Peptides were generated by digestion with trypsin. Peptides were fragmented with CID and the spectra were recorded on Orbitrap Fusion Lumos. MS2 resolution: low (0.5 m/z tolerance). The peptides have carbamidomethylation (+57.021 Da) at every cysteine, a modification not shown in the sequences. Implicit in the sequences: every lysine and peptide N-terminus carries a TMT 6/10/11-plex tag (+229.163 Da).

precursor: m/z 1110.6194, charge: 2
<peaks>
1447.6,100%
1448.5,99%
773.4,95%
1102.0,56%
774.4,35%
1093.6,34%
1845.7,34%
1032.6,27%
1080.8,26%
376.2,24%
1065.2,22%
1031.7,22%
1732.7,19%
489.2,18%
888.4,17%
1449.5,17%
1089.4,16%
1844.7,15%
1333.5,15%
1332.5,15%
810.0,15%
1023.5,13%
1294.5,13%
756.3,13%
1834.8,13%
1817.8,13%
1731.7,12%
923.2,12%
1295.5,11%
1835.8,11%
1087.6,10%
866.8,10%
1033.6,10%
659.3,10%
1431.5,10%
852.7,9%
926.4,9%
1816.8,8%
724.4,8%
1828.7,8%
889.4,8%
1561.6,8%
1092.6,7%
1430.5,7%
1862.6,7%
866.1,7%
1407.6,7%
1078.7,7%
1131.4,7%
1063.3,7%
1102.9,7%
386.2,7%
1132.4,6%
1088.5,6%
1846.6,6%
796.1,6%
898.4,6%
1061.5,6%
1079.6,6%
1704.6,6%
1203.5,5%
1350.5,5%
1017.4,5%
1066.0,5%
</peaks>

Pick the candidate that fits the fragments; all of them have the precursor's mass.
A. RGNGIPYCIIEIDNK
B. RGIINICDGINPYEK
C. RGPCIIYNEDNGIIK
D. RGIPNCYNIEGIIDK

C, peptide RGPCIIYNEDNGIIK.

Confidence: confident
Labelled peaks: y1 at 376.2, y2 at 489.2, y4 at 659.3, y5 at 773.4, y6 at 888.4, y7 at 1017.4, y8 at 1131.4, y9 at 1294.5, y10 at 1407.6, y14 at 1834.8, b1 at 386.2, b6 at 926.4, b7 at 1089.4, b8 at 1203.5, b9 at 1332.5, b10 at 1447.6, b10²⁺ at 724.4, b11 at 1561.6, b12²⁺ at 810.0, b13 at 1731.7, b14 at 1844.7, y5-NH3 at 756.3, y14-NH3 at 1817.8, b10-NH3 at 1430.5, a6 at 898.4, a7 at 1061.5, y14-H2O or a14 at 1816.8, y5 13C at 774.4, y9 13C at 1295.5, b9 13C at 1333.5, b10 13C at 1448.5, y14 13C at 1835.8